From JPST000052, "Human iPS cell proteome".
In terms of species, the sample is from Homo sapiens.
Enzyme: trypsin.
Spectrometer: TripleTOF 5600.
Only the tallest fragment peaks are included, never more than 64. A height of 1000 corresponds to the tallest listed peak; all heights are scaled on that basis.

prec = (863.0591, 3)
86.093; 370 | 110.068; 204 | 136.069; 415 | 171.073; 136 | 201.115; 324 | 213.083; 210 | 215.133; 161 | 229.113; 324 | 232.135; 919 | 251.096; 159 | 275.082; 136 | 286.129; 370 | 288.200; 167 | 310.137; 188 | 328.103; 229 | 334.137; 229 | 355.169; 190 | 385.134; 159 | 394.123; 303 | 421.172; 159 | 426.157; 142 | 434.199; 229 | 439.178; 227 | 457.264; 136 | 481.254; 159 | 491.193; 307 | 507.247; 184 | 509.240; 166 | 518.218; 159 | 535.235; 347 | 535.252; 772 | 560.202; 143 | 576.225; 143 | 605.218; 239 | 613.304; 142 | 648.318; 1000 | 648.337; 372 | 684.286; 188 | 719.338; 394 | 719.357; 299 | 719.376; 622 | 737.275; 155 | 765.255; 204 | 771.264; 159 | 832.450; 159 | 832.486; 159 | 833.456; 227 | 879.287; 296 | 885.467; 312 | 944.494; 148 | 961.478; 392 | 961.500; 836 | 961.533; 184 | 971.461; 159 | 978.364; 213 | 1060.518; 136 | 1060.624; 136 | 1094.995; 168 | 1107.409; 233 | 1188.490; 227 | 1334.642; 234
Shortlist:
- STYSPLPDDYNC(cam)NVELALTSDGR (highly likely, 90%)
Calculated monoisotopic mass: 2586.1544 Da; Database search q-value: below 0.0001; Species: Homo sapiens; Measured neutral mass: 2586.155 Da; Order not shown by the fragments: S1-S4, P5-N11, C12-V14, S20-R23
Explained peaks: 434.199 = y4; 535.252 = y5; 648.337 = y6; 719.376 = y7; 832.450 = y8; 961.500 = y9; 481.254 = y9(2+); 1334.642 = y12; 439.178 = b4; 334.137 = b3-H2O; 421.172 = b4-H2O; 518.218 = b5-H2O; 765.255 = int(PDDYNC(cam))